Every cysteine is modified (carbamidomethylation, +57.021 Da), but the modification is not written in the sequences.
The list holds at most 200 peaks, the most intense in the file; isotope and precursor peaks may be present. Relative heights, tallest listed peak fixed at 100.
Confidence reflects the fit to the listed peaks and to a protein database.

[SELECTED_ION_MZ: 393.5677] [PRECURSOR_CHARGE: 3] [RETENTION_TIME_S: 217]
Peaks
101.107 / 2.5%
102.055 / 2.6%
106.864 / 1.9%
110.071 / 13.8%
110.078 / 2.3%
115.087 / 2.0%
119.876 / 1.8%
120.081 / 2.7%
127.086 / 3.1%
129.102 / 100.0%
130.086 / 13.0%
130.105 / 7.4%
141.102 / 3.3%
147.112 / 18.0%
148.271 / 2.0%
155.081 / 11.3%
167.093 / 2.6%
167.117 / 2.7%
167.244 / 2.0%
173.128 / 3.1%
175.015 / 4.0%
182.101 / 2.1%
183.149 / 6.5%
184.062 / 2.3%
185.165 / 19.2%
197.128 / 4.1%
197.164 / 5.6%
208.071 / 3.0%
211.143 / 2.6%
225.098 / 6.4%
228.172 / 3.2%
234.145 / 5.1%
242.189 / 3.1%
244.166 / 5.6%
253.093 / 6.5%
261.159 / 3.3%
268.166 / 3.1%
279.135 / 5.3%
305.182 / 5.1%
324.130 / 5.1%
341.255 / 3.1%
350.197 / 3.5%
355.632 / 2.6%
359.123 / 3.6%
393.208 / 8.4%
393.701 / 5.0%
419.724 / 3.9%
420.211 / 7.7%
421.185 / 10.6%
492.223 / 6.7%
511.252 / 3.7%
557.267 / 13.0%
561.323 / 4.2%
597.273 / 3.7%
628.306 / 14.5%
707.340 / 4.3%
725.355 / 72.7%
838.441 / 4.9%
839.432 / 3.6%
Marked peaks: 147.112 (y1 +K) | 234.145 (y2 +S) | 305.182 (y3 +A) | 420.211 (y4 +D) | 557.267 (y5 +H) | 279.135 (y5^2+) | 628.306 (y6 +A) | 725.355 (y7 +P) | 838.441 (y8 +L) | 419.724 (y8^2+) | 242.189 (b2 +IK) | 341.255 (b3 +V) | 129.102 (y1-H2O) | 130.086 (y1-NH3) | 707.340 (y7-H2O) | 183.149 (internal LP-CO) | 211.143 (internal LP) | 225.098 (internal HD-CO) | 228.172 (internal KV) | 253.093 (internal HD) | 324.130 (internal AHD) | 421.185 (internal PAHD) | 492.223 (internal PAHDA) | 101.107 (imm(K)) | 110.071 (imm(H)) | 130.105 (y1-H2O M+1)
Putative IDs: {"IKVLPAHDASK": 0.99}
Mods: none
Formula: C53H91N15O15
Theoretical neutral mass: 1177.6819 Da
Matched intensity: 72%
Cleavages seen: 9 of 10

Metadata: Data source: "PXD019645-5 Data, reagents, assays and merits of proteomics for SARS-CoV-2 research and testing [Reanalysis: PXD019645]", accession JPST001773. The digesting enzyme was trypsin. The mass spectrometer was Orbitrap Fusion Lumos.